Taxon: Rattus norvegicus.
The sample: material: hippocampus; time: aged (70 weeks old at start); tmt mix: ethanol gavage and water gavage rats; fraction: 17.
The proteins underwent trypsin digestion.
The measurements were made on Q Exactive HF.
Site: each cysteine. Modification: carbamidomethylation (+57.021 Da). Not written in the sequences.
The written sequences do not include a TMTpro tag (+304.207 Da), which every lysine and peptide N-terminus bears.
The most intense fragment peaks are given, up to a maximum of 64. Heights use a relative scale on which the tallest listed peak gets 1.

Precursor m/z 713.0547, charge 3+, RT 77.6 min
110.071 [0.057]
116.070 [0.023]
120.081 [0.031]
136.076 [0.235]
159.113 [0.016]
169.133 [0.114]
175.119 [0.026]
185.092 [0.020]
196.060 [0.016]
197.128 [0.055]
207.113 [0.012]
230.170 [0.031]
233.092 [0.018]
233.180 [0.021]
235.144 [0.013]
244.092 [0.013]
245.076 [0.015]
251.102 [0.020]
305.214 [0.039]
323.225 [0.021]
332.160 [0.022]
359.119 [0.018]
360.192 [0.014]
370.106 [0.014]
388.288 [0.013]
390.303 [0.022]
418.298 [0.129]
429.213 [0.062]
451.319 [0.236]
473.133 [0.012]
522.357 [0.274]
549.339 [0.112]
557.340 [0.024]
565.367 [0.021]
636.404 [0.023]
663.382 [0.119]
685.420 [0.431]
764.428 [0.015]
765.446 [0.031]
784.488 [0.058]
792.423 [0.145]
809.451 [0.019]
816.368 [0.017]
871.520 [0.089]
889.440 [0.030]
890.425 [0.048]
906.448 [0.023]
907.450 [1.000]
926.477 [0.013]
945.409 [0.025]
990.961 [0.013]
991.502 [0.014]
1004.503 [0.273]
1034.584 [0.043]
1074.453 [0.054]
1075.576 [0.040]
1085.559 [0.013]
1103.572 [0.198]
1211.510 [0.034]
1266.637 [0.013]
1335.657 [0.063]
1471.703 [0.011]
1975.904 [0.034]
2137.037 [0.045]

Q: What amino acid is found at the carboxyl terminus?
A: K = lysine.

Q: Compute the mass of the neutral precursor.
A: It comes to 2136.142 Da, via (m/z − 1.00728) × 3.

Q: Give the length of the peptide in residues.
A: It has 13 residues.

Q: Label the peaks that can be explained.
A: [(136.076, "imm(Y)"), (169.133, "int. PV-CO"), (197.128, "int. PV"), (233.092, "int. YS-H2O"), (244.092, "int. NE"), (245.076, "int. ED"), (251.102, "int. YS"), (305.214, "cleaved tag"), (359.119, "int. NED"), (360.192, "int. PVY"), (390.303, "a1"), (418.298, "b1"), (451.319, "y1"), (522.357, "y2"), (549.339, "b2"), (663.382, "b3"), (685.420, "y3"), (764.428, "a4"), (784.488, "y4"), (792.423, "b4"), (871.520, "y5"), (889.440, "b5-H2O"), (890.425, "b5-NH3"), (907.450, "b5"), (1004.503, "b6"), (1034.584, "y6"), (1075.576, "a7"), (1085.559, "b7-H2O"), (1103.572, "b7"), (1266.637, "b8"), (1335.657, "b9-H2O")]

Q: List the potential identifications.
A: LMNEDPVYSVYAK (near certain)

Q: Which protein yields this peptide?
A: RCG55706 (Stam, A0A0G2K9W6), residues 376 to 388.

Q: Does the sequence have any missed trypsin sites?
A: It has none.

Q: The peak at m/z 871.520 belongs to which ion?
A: Identity of m/z 871.520: y5 - the last 5 residues (SVYAK), charge 1+.